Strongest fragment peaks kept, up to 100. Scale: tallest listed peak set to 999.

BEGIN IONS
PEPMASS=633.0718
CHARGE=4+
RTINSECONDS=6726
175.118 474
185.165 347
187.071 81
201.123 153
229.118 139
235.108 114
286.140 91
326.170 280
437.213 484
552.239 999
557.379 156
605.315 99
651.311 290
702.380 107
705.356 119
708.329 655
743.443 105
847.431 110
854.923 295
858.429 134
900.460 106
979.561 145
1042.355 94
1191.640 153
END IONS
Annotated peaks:
- 175.118: y1 +R
- 437.213: y3 +FD
- 552.239: y4 +D
- 651.311: y5 +V
- 708.329: y6 +G
- 900.460: b8
- 705.356: b12++
- 854.923: b15++ +LAD
- 185.165: a2
- 187.071: int AD
- 201.123: int DL-CO
- 229.118: int DL
- 286.140: int DIG
Suggested sequence: VLTDKDLDSVHWLADIGVDFDR
Confidence: 0.90
Modifications: none
Monoisotopic mass: 2528.2547 Da
Mass error: +1.3 ppm
Matched intensity: 74%
Bond coverage: 8 of 21
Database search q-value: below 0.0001
Protein match: Urocanate reductase (urdA, Q8DW88)
Position in protein: 437-458
Protein's organism: Streptococcus mutans
Neutral mass: 2528.258 Da
Residues the ladder does not order: V1-D8, S9-W12, L13-D15, F20-D21

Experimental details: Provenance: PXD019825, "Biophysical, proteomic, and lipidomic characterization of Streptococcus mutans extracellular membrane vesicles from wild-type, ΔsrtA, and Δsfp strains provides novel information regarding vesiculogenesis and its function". In terms of species, the sample is from Streptococcus mutans serotype C. Experimental condition: material: cytoplasmic membrane; medium: Terleckyj defined medium; genotype: srtA deletion. The proteins underwent trypsin digestion. The spectra were recorded on Q Exactive HF.